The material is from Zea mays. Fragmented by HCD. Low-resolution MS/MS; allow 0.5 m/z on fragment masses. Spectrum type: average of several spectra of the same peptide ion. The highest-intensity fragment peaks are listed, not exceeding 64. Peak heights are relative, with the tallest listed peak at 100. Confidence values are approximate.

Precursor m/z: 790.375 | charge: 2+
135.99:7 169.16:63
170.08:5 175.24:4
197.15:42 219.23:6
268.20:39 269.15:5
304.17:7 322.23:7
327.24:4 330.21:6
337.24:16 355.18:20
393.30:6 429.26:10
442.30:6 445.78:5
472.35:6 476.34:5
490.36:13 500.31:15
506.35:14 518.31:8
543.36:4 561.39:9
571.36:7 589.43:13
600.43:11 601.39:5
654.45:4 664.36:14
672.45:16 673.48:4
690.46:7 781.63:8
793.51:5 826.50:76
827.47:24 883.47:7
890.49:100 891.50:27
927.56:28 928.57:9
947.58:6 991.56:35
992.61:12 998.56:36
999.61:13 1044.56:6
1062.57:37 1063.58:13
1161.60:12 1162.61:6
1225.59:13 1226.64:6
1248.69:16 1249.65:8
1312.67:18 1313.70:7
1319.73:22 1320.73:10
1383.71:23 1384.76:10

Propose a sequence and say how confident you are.
PVASYATPEGTPM[+15.9949]SR
Posterior probability: 0.99

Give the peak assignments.
890.49 y8
169.16 a2
197.15 b2
268.20 b3
1062.57 y10
991.56 y9
891.50 y8 isotope
1383.71 y13
355.18 b4
1312.67 y12
672.45 b7-H2O
337.24 b4-H2O
500.31 b5-H2O
506.35 y4
664.36 y6
490.36 a5
589.43 b6
1063.58 y10 isotope
1225.59 y11
992.61 y9 isotope
1384.76 y13 isotope
561.39 a6
781.63 prec-H2O²⁺
518.31 b5
1313.70 y12 isotope
690.46 b7
571.36 b6-H2O
1226.64 y11 isotope
1044.56 y10-H2O
793.51 y7
445.78 y8²⁺
175.24 y1
673.48 b7-H2O isotope
327.24 a4